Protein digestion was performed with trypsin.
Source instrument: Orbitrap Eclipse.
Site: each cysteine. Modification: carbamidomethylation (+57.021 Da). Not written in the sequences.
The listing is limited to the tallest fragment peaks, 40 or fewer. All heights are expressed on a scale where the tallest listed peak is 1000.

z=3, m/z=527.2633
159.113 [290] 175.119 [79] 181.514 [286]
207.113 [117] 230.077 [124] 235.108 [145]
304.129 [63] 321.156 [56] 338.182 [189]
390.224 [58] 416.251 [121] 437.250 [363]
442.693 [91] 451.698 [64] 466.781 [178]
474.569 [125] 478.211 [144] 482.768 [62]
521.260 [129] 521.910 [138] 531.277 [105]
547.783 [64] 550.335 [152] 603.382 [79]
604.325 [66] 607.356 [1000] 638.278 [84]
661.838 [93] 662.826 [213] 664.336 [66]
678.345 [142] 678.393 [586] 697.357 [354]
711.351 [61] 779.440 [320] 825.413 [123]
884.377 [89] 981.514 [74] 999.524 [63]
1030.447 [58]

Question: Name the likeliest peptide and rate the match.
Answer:
* FSSTSAGYTAGLVYR, probability 0.99

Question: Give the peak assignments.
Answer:
- 175.119: y1
- 338.182: y2
- 437.250: y3
- 550.335: y4
- 607.356: y5
- 678.393: y6
- 779.440: y7
- 390.224: y7^2+
- 999.524: y9
- 235.108: b2
- 638.278: b7
- 1030.447: b11
- 321.156: y2-17
- 981.514: y9-18
- 664.336: y13-18^2+
- 304.129: b3-18
- 884.377: b9-18
- 207.113: a2
- 521.260: parent-18^3+

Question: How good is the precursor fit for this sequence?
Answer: Error in ppm: +0.2 (calculated m/z 527.2632).

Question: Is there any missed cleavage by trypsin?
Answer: None were missed.

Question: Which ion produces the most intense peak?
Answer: Assignment for m/z 607.356: y5, i.e. the last 5 residues (GLVYR), charge 1+.